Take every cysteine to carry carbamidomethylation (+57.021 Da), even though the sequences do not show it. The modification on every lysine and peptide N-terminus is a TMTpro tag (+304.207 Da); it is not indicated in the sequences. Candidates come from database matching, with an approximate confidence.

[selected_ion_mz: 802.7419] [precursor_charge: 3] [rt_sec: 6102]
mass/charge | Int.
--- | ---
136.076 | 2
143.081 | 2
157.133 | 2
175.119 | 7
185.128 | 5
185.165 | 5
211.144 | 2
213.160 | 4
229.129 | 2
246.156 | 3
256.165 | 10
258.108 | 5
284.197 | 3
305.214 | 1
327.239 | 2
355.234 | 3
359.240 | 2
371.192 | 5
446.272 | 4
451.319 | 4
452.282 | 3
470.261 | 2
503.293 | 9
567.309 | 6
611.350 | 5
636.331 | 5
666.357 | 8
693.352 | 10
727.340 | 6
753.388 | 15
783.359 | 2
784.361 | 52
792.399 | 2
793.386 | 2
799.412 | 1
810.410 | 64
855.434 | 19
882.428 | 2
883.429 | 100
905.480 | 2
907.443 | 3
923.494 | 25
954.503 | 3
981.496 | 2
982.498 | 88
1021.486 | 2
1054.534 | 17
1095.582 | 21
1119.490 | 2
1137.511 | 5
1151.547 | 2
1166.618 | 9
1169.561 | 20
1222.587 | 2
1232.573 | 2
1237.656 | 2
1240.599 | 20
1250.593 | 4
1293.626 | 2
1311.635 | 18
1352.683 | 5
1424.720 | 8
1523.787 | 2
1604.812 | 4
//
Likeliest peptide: FDCGVVIAADMLGSYGSLAR, 99%
Modified residues: only the fixed ones
Elemental formula: C99[13C]7H169N25[15N]2O32S2
Monoisotopic mass: 2405.2044 Da
Share of listed intensity explained: 91%
Backbone bonds with an ion: 19 of 19
Protein match: Proteasome subunit beta type-4 (Psmb4, P34067)
Protein's organism: Rattus norvegicus
Peak assignments:
883.429 b5
982.498 b6
810.410 y8
784.361 b4
923.494 y9
1095.582 b7
1240.599 y12
1169.561 y11
855.434 a5
1311.635 y13
1054.534 y10
753.388 y7
256.165 internal GVV
503.293 y5
1166.618 b8
666.357 y6
1424.720 y14
175.119 y1
727.340 b3
567.309 b2
1352.683 b10
185.165 internal VI-CO
371.192 internal IAAD
185.128 internal IA
258.108 internal AAD
213.160 internal VI
446.272 y4
954.503 a6
355.234 internal VIAA
284.197 internal VIA
246.156 y2
452.282 b1
792.399 y8-H2O
1523.787 y15
157.133 internal IA-CO
793.386 y8-NH3
1293.626 y13-H2O
1222.587 y12-H2O
1237.656 b9
1151.547 y11-H2O
143.081 internal AA
359.240 y3
136.076 imm. Y
229.129 y2-NH3
905.480 y9-H2O
305.214 cleaved tag

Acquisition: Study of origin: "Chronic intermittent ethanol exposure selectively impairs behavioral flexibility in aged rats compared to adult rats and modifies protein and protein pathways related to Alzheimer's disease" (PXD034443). The origin of the sample is Rattus norvegicus. Sample conditions: material: hippocampus; time: aged (70 weeks old at start); tmt mix: ethanol gavage and water gavage rats; fraction: 11. Peptides were produced with trypsin as the protease. MS/MS acquired on Q Exactive HF.